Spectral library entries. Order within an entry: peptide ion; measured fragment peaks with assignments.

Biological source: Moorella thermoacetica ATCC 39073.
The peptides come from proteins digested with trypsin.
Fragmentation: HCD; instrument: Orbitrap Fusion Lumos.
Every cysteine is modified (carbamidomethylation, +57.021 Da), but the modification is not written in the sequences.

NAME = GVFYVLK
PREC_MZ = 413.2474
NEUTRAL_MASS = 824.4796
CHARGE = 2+
mass/charge,I(rel),label
120.0811,20.3,imm(F)
129.1026,100.0,a2
130.0867,7.9,y1-17
136.0761,10.1,imm(Y)
143.1181,14.8,
147.1131,20.2,y1
157.0974,11.3,b2
157.1337,3.5,
171.1130,12.0,
173.1288,6.7,
175.1190,6.8,
178.2490,7.8,
183.1122,3.5,
183.1493,8.7,
185.1650,5.3,
197.1293,5.2,
199.1805,7.4,
201.1234,14.3,
211.1440,4.8,
229.1179,13.4,
235.1445,3.7,int. YV-28
242.1869,5.1,y2-18
260.1971,33.7,y2
263.1392,6.9,int. YV
271.0756,3.9,
272.1715,3.6,
283.1445,28.6,int. FY-28
296.1977,4.6,
300.0976,3.7,
300.1559,5.5,
311.1393,47.7,int. FY
359.2662,18.8,y3
383.6474,19.8,
384.1396,9.0,
410.2080,24.6,int. VFY
522.3291,18.0,y4
599.3815,5.2,
616.3413,12.2,
669.3979,40.8,y5
729.4254,10.2,
END
Confidence: very high, 99%

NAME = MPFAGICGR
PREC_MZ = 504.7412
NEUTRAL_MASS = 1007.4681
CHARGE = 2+
mass/charge,I(rel),label
120.0812,100.0,imm(F)
129.1026,9.8,
136.0761,64.1,
147.1133,11.6,
165.0696,18.6,
175.1194,9.3,y1
201.1238,9.0,
217.1339,27.2,
219.0801,17.6,
227.1027,14.9,
245.1290,17.7,
249.1601,36.2,
260.1973,14.4,
263.1394,31.1,
326.1714,16.7,
374.1712,8.7,
392.2180,24.6,
408.2027,13.1,
425.2403,13.1,
430.7319,30.3,
439.2214,18.2,y8^2+
463.7033,9.9,
496.2776,11.2,
517.3372,10.2,
562.2767,22.0,y5
579.3144,17.3,
597.3263,10.0,
616.4077,9.1,
633.3140,36.6,y6
634.3644,11.3,
643.3502,10.4,
726.3842,18.5,
731.3942,25.9,
744.3920,9.6,
745.4442,10.1,
763.4016,14.6,
780.3832,35.9,y7
844.4796,11.8,
860.4553,62.5,
877.4354,20.3,y8
END
Confidence: very high, 99%

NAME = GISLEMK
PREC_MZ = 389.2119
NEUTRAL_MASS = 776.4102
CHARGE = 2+
mass/charge,I(rel),label
120.0810,18.1,
123.1170,7.2,
129.1025,15.1,y1-18
130.0865,10.1,y1-17
136.0760,8.5,
143.1181,100.0,a2
147.1131,19.3,y1
157.1338,8.0,
158.0925,6.5,
171.1130,9.9,b2
173.1287,27.7,
175.1192,41.0,
177.1025,5.4,
178.2486,4.6,
185.1288,4.7,
187.1442,6.1,
191.1181,4.8,
193.1387,6.0,
195.0765,8.2,
201.1235,22.9,
202.1075,8.7,
213.0871,12.2,
215.1389,5.1,
216.1239,6.5,
231.0976,52.6,
233.1650,10.7,
241.0819,23.1,
246.1240,6.6,
246.1560,9.5,
247.1070,8.0,
259.0927,27.9,
278.1532,31.7,y2
330.1662,23.9,int. SLE
407.1965,8.3,y3
460.2346,5.0,
502.3340,4.7,
517.2552,23.6,
607.3124,33.9,y5
635.3792,6.3,
664.3239,22.0,
END
Confidence: very high, 98%

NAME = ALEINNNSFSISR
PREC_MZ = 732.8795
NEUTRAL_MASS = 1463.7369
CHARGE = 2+
mass/charge,I(rel),label
136.0761,8.7,
157.1338,60.2,a2
175.1193,12.3,y1
185.1286,50.1,b2
197.1283,8.0,
201.1059,11.9,
213.0869,9.3,
215.1394,13.6,int. LE-28
229.1002,17.3,
243.1340,7.1,int. LE
245.1279,7.5,y2-17
262.1512,18.9,y2
312.1559,9.9,
314.1711,36.0,b3
342.1839,7.2,
357.2502,12.0,
376.1490,8.0,
462.2681,18.7,y4
609.3391,17.0,y5
641.3492,6.6,
696.3676,23.4,y6
776.3501,10.2,
810.4102,24.3,y7
869.4731,10.5,
877.3993,24.1,
891.4605,7.5,
907.4254,7.5,y8-17
924.4543,35.2,y8
940.5118,24.0,
990.4961,22.0,
1021.4734,16.7,y9-17
1038.4974,100.0,y9
1049.4646,9.1,
1053.5978,19.5,
1134.5566,8.2,y10-17
1151.5817,44.1,y10
1204.5809,12.3,
1263.5959,7.4,y11-17
1280.6246,25.5,y11
1281.6687,7.6,
END
Confidence: very high, 99%